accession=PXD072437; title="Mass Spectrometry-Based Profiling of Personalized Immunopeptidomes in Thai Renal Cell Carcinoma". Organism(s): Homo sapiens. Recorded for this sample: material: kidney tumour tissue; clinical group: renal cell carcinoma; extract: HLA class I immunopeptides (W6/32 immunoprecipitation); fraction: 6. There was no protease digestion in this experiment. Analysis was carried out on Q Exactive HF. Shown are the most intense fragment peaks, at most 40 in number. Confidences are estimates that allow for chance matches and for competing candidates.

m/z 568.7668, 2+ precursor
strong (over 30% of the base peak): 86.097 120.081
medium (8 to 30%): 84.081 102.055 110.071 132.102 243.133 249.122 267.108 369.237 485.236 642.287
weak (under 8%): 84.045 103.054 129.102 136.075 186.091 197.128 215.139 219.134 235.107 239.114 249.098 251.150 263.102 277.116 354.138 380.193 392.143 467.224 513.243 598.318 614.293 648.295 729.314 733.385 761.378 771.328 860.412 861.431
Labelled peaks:
- 132.102: y1 +L
- 219.134: y2 +S
- 485.236: y4 +HE
- 598.318: y5 +L
- 860.412: y7 +DF
- 277.116: b2 +FE
- 392.143: b3 +D
- 467.224: y4-H2O
- 249.122: a2
- 235.107: internal-DF-CO
- 239.114: internal-HE-CO
- 249.098: internal-HE-H2O
- 251.150: internal-LH
- 263.102: internal-DF
- 267.108: internal-HE
- 354.138: internal-HES
- 380.193: internal-LHE
- 513.243: internal-DFLH
- 84.045: imm. E-H2O
- 86.097: imm. L/I
- 102.055: imm. E
- 110.071: imm. H
- 120.081: imm. F
First choice: FEDFLHESL, 99%
Modified residues: none; Mass error: +0.4 ppm; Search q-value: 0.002; Protein match: DNA-directed RNA polymerase III subunit RPC2 (POLR3B, Q9NW08); Taxon: Homo sapiens; Precursor neutral mass: 1135.519 Da